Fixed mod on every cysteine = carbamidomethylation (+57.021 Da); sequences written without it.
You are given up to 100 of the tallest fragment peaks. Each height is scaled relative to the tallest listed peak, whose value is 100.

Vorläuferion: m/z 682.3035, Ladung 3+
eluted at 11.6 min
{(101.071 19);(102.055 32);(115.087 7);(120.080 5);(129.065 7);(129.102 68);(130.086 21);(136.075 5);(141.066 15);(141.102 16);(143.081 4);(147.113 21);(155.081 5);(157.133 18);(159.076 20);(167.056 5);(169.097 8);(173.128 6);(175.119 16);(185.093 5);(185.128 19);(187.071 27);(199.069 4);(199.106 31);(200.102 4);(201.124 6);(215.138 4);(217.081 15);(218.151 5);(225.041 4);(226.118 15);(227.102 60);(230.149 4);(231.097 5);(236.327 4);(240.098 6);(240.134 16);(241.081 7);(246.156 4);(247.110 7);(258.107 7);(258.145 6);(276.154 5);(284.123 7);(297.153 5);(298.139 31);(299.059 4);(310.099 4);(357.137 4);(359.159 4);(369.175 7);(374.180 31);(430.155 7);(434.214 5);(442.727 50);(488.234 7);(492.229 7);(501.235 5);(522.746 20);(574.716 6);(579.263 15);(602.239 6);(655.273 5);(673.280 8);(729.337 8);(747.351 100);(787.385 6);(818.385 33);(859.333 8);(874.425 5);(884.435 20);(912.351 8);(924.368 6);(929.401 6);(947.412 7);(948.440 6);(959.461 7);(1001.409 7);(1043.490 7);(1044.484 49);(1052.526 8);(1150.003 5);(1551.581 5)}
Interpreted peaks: 101.07 -> immonium Q | 102.06 -> immonium E | 129.10 -> y1-H2O+ | 130.09 -> y1-NH3+ | 147.11 -> y1+ | 159.08 -> a2+ | 187.07 -> b2+ | 240.13 -> internal AAP | 258.11 -> internal DAA | 258.15 -> y2-H2O+ | 276.15 -> y2+ | 298.14 -> internal APQ(deam) | 369.18 -> internal AAPQ(deam) | 374.18 -> y7++ | 430.16 -> b5+ | 492.23 -> y4+ | 522.75 -> y10++ | 579.26 -> y5+ | 602.24 -> b7+ | 729.34 -> y7-H2O+ | 747.35 -> y7+ | 818.39 -> y8+ | 859.33 -> b9+ | 1001.41 -> b11+ | 1044.48 -> y10+
Rank 1: GEGDAATEQAAPQ(deam)APASSEEK
Confidence: almost certain
Modified residues: deamidation on Q13; Molecular formula: C82H129N23O38; Bonds covered: 11 of 20; From protein: Neuromodulin (GAP43, P17677); Protein positions: 114-134; Organism: Homo sapiens

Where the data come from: Derived from Homo sapiens. Sample conditions: run type: fraction series; material: post-mortem brain tissue; clinical group: dementia; fraction: ERLIC fraction 18. Digestion protease: trypsin. The data were collected using HCD fragmentation.